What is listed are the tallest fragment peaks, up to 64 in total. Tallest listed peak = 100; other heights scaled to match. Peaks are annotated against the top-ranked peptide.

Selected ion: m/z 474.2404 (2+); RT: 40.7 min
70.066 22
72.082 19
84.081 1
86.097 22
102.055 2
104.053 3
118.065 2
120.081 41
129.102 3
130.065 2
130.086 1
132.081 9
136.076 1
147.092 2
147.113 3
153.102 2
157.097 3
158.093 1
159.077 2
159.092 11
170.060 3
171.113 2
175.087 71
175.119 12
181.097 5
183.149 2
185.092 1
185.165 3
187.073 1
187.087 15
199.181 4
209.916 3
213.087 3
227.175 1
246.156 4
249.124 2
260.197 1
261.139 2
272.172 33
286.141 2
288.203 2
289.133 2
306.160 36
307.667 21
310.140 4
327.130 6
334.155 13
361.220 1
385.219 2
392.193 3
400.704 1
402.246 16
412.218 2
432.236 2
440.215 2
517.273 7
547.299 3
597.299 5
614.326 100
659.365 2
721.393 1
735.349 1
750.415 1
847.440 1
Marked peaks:
y1 +R 175.119
y2 +I 288.203
y3 +N 402.246
y4 +D 517.273
y5 +P 614.326
y5²⁺ 307.667
y6²⁺ +W 400.704
b2 +FW 334.155
y1-NH3 158.093
y3-NH3 385.219
y5-NH3 597.299
y6-NH3²⁺ 392.193
a2 306.160
int(PD-CO) 185.092
int(PD) 213.087
int(PDN) 327.130
int(PDNI) 440.215
P immonium 70.066
L/I immonium 86.097
F immonium 120.081
W immonium 159.092
Putative peptide: FWPDNIR
Match confidence: almost certain
Not ruled out: n/a
Chemical formula: C45H62N12O11; Precursor mass error: +0.2 ppm; Matched intensity: 59%; Cleavages seen: 6 of 6; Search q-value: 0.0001; Species: Synechocystis sp.; Precursor neutral mass: 946.466 Da

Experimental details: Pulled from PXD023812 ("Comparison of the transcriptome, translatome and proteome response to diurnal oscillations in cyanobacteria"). Derived from Synechocystis sp. PCC 6803 substr. GT-I. Conditions of this sample: strain: PCC 6803 substrain GT-I; material: cells; medium: BG-11; setting: turbidostat photobioreactor, artificial day-night light regime, 7% CO2. The enzyme used for digestion was trypsin. MS/MS on Q Exactive HF, fragmentation by HCD.